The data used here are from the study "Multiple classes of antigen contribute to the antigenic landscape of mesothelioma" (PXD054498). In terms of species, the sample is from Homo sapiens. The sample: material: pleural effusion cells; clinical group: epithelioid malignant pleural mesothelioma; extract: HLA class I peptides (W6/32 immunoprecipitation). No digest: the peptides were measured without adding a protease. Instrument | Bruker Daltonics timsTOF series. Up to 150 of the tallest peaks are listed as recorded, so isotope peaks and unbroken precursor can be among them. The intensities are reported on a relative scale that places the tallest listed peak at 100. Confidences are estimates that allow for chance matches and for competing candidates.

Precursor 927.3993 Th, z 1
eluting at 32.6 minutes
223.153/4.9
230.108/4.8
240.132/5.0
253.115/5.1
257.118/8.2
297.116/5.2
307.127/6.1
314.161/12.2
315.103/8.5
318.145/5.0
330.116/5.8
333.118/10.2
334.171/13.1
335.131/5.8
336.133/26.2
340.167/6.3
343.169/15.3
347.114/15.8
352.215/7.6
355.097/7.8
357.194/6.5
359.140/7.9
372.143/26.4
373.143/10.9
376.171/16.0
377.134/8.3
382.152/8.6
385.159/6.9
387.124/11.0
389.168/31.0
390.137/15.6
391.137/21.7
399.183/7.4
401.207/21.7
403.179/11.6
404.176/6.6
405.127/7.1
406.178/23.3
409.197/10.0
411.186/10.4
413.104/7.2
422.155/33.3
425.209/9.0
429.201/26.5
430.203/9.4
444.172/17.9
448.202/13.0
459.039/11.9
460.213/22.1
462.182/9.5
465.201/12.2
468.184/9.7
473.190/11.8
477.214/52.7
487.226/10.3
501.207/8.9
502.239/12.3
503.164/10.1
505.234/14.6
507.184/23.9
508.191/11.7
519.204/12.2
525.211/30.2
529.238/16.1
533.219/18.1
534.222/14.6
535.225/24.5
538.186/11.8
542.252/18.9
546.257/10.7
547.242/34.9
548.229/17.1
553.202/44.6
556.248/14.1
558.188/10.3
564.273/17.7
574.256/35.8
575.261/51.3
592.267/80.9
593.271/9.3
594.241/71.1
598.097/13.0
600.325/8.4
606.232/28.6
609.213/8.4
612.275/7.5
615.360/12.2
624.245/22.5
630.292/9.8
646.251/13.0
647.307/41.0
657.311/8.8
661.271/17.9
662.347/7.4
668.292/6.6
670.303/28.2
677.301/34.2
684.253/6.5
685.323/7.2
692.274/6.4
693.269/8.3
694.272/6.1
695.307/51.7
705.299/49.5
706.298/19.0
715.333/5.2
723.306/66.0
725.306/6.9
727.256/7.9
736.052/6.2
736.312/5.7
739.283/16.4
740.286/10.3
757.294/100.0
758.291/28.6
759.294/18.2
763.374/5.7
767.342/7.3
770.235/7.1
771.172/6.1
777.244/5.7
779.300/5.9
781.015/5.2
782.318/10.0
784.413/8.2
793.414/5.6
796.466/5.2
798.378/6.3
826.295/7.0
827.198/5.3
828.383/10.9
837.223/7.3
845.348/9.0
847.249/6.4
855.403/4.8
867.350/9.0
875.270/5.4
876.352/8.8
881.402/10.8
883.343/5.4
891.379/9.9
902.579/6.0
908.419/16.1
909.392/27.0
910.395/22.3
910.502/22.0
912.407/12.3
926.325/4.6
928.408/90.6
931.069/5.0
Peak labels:
mz,ion
757.294,y7
592.267,b7
723.306,b8
695.307,a8
705.299,b8-H2O
574.256,b7-H2O
758.291,y7 13C
909.392,p-H2O
336.133,y2
910.395,p-H2O 13C
706.298,b8-H2O 13C
759.294,y7 13C2
564.273,a7
739.283,y7-H2O
505.234,b6
334.171,b3
519.204,y5-H2O
740.286,y7-H2O 13C
487.226,b6-H2O
333.118,GGSM internal
462.182,y4-H2O
593.271,b7 13C
335.131,YGGG internal
First choice: AVYGGGSMW
Conf.: 0.99
Modifications: none
Chemical formula: C42H58N10O12S
Calculated monoisotopic mass: 926.3956 Da
Precursor error: -3.9 ppm
Bond coverage: 5 of 8
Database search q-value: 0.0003
Protein match: ATP-dependent RNA helicase DDX42 (DDX42, Q86XP3)
Protein positions: 359-367
Measured neutral mass: 926.392 Da